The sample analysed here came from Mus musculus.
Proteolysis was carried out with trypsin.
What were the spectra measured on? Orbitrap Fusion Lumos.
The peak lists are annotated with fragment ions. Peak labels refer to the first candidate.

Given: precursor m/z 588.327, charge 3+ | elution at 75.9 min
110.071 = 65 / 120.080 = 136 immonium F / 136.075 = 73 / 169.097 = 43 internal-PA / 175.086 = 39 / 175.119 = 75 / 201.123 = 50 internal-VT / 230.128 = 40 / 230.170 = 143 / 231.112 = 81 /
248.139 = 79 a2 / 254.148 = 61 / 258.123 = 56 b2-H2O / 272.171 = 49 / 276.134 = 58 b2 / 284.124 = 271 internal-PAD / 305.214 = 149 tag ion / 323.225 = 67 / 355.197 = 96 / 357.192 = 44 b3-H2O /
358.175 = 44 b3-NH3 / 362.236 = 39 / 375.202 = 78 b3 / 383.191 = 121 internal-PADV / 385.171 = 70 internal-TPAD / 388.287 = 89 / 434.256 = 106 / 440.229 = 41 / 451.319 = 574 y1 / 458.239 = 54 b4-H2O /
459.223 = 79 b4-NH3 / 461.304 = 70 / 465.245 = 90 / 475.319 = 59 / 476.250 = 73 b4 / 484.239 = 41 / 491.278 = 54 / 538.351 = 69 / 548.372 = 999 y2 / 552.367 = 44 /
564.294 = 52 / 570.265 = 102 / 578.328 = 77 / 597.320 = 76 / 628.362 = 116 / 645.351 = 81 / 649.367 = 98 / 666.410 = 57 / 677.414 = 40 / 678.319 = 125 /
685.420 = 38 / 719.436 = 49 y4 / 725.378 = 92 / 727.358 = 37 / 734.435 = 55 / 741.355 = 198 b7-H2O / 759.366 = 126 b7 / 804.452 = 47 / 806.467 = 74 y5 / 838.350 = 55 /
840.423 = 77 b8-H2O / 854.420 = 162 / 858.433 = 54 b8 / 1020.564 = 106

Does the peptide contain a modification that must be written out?
Modified: yes (a TMTpro tag on K14).

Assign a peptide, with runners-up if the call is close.
#1 QFVTPADVVSGNPK(+304.21), confident

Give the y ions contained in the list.
y1, y2, y4 and y5.

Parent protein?
Plastin-1 (Pls1, Q3V0K9), residues 350 to 363 (shared; other genes: 1).

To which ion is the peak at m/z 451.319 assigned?
The peak at m/z 451.319 is y1: the last residue (K), charge 1+.